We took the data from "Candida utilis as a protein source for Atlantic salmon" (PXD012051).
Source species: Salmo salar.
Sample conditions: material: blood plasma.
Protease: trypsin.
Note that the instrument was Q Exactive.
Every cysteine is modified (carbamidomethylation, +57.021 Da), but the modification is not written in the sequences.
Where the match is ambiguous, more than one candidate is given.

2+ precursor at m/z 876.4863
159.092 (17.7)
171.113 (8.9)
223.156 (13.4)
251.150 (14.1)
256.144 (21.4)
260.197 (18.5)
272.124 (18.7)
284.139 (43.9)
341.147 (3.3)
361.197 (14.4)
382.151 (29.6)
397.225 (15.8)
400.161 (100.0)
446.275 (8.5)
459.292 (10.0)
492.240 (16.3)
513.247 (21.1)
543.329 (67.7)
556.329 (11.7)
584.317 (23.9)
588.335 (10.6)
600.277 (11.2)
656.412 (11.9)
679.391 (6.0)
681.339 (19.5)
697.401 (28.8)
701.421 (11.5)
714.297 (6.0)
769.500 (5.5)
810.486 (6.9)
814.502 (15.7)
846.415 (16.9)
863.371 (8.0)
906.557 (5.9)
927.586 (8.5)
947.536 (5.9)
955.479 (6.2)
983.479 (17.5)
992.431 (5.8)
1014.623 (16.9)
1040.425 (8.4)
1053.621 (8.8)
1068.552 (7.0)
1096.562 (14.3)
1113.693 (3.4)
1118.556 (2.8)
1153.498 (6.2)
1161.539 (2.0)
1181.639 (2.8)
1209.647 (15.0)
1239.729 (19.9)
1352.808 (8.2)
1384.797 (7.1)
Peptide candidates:
1) DFHISVFHLLPWLK | 0.99
Chemical formula: C88H126N20O18
Monoisotopic mass: 1750.9559 Da
Precursor error: +1.2 ppm
Share of listed intensity explained: 68%
Protein match: C3/C5 convertase (si:ch1073-280e3.1, A0A1S3NRD5)
Location: 781-794
Order taken from the database: D1-H3, L13-K14
Labelled peaks:
159.092 (17.7) [Imm-W]
171.113 (8.9) [?]
223.156 (13.4) [int. HI-CO]
251.150 (14.1) [int. HI]
256.144 (21.4) [int. PW-CO]
260.197 (18.5) [y2]
272.124 (18.7) [?]
284.139 (43.9) [int. PW]
341.147 (3.3) [?]
361.197 (14.4) [?]
382.151 (29.6) [b3-H2O]
397.225 (15.8) [int. LPW]
400.161 (100.0) [b3]
446.275 (8.5) [y3]
459.292 (10.0) [?]
492.240 (16.3) [b8(2+)]
513.247 (21.1) [b4]
543.329 (67.7) [y4]
556.329 (11.7) [?]
584.317 (23.9) [?]
588.335 (10.6) [?]
600.277 (11.2) [b5]
656.412 (11.9) [y5]
679.391 (6.0) [?]
681.339 (19.5) [b6-H2O]
697.401 (28.8) [?]
701.421 (11.5) [?]
714.297 (6.0) [?]
769.500 (5.5) [y6]
810.486 (6.9) [?]
814.502 (15.7) [?]
846.415 (16.9) [b7]
863.371 (8.0) [?]
906.557 (5.9) [y7]
927.586 (8.5) [?]
947.536 (5.9) [?]
955.479 (6.2) [a8]
983.479 (17.5) [b8]
992.431 (5.8) [?]
1014.623 (16.9) [?]
1040.425 (8.4) [?]
1053.621 (8.8) [y8]
1068.552 (7.0) [?]
1096.562 (14.3) [b9]
1113.693 (3.4) [?]
1118.556 (2.8) [?]
1153.498 (6.2) [?]
1161.539 (2.0) [?]
1181.639 (2.8) [?]
1209.647 (15.0) [b10]
1239.729 (19.9) [y10]
1352.808 (8.2) [y11]
1384.797 (7.1) [?]